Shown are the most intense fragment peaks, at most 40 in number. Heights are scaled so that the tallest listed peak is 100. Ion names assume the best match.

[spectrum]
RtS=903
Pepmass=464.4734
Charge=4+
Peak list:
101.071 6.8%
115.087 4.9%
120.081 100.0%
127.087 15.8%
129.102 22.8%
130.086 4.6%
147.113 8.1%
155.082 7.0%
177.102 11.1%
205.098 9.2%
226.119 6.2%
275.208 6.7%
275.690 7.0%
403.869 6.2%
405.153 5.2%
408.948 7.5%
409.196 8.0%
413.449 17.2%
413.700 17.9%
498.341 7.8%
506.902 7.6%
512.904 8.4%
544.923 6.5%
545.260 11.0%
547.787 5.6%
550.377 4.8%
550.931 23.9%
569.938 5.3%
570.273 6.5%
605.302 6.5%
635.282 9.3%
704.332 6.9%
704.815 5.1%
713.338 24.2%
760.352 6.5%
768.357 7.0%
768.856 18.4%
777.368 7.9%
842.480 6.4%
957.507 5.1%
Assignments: y1 (147.11), y2 (275.21), y4 (550.38), y4++ (275.69), y6 (842.48), y7 (957.51), y8++ (547.79), y9++ (605.30), y9+++ (403.87), y11++ (713.34), y12++ (777.37), y13+++ (550.93), y13++++ (413.45), y14+++ (569.94), b2 (205.10), y1-H2O (129.10), y1-NH3 (130.09), y11-H2O++ (704.33), y12-H2O++ (768.36), y12-NH3++ (768.86), a2 (177.10), int GP-CO (127.09), int GP (155.08), int PQ (226.12), immonium Q (101.07), immonium F (120.08), y13++++ M+1 (413.70), y14+++ M+1 (570.27)
Call: FGPQTDDHDYEFKKK - very high
Mods: none; Formula: C84H119N21O27; Calculated monoisotopic mass: 1853.8584 Da; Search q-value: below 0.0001; Source protein: Translation initiation factor IF-3 (Celly_2406, F0RHF7); Position in protein: 58-72; Protein's organism: Cellulophaga lytica

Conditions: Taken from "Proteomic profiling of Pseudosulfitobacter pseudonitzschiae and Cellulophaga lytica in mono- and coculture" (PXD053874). Species in the dataset: Cellulophaga lytica and Pseudosulfitobacter pseudonitzschiae. The protein sample was treated with trypsin for digestion. Acquisition: HCD on Orbitrap Exploris 480.